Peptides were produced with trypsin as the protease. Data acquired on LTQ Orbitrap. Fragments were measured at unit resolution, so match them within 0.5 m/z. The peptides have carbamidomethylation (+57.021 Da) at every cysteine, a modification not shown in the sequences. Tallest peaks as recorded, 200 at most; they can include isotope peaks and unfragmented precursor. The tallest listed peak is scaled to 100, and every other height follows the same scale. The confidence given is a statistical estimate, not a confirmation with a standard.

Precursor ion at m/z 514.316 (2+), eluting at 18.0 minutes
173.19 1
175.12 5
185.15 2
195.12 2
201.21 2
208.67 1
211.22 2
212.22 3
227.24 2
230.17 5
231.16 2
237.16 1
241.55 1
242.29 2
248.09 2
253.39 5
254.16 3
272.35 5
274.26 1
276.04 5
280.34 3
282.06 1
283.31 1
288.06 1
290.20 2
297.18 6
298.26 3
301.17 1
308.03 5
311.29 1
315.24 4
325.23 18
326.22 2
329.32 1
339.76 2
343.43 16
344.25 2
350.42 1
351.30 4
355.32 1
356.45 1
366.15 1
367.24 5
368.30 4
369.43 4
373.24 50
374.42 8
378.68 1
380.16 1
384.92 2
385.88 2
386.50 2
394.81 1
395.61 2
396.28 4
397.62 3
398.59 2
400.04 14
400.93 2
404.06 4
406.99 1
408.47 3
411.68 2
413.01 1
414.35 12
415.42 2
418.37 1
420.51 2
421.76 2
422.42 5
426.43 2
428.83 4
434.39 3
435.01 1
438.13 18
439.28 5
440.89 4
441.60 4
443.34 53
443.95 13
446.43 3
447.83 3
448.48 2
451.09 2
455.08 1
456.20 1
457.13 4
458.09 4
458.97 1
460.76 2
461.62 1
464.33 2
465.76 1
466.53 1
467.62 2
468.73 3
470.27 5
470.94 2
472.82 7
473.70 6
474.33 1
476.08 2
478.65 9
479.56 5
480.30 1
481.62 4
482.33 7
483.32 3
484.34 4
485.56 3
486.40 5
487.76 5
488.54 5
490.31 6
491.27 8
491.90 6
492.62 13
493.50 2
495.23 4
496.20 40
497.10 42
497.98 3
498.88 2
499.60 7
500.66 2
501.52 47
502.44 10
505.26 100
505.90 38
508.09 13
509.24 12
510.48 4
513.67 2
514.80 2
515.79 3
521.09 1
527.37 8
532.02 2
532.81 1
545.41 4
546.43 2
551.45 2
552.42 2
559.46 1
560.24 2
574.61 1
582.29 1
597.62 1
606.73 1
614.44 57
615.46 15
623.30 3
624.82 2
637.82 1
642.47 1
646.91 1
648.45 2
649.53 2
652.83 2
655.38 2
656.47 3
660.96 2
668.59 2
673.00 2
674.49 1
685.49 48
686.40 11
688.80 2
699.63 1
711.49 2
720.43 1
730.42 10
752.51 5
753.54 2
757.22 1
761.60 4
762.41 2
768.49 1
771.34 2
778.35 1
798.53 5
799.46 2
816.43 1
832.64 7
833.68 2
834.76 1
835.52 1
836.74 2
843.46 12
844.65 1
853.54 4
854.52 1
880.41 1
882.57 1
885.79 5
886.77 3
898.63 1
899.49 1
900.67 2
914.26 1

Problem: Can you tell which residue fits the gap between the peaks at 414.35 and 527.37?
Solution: Gap: 113.02 | Match: leucine or isoleucine (L/I) | Residue mass: 113.08

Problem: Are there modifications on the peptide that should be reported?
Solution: No modifications to list.

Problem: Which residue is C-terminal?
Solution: That is arginine (R).

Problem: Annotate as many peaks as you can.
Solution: 175.12 is y1, 373.24 is y3, 501.52 is y4, 614.44 is y5, 685.49 is y6, 400.04 is y7^2, 443.34 is y8^2, 230.17 is b3, 414.35 is b5, 527.37 is b6, 752.51 is b8, 853.54 is b9, 484.34 is y4-NH3, 212.22 is b3-H2O, 325.23 is b4-H2O, 396.28 is b5-H2O, 315.24 is a4, 343.43 is y6^2 or b4, 505.26 is parent-H2O^2, 374.42 is y3 iso1, 415.42 is b5 iso1, 502.44 is y4 iso1, 615.46 is y5 iso1, 686.40 is y6 iso1, 753.54 is b8 iso1, 854.52 is b9 iso1

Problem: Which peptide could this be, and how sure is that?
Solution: {"AASLALKPTR": "secure, 99%"}

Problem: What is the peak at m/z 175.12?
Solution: The signal at m/z 175.12 corresponds to y1, namely the last residue (R), charge 1+.

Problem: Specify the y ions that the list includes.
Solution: y1, y3, y4, y5, y6, y7 and y8.